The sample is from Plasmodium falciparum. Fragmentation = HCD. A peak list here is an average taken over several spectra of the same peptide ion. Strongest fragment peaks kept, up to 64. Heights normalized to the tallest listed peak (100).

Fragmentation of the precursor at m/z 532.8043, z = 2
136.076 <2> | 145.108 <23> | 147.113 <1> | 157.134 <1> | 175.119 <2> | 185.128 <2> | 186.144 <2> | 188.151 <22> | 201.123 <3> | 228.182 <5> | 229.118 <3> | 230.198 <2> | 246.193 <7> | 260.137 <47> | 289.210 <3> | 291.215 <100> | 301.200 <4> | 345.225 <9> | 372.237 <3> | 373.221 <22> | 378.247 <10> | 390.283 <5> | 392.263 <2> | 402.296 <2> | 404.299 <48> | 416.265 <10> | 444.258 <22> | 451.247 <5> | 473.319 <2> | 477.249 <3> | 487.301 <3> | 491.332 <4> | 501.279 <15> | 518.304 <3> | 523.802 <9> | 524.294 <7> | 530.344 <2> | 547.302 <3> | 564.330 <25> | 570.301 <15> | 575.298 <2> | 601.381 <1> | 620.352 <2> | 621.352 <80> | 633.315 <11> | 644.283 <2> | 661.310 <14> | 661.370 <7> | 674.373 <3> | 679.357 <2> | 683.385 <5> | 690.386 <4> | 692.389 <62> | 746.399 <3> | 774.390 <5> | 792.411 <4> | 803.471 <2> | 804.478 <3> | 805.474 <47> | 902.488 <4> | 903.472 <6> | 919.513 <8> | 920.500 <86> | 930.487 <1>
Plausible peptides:
#1 [iTRAQ4plex]-DLAGC[Carbamidomethyl]IK[iTRAQ4plex]	0.99
Calculated mass: 1063.5940 Da | Order taken from the database: none
Identified fragments: 145.108 intact tag, 157.134 LA-CO internal, 185.128 LA internal, 260.137 b1, 291.215 y1, 345.225 a2, 373.221 b2, 404.299 y2, 416.265 a3, 444.258 b3, 501.279 b4, 523.802 prec-H2O²⁺, 524.294 prec-NH3²⁺, 547.302 y3-NH3, 564.330 y3, 621.352 y4, 633.315 a5, 661.310 b5, 692.389 y5, 746.399 a6, 774.390 b6, 805.474 y6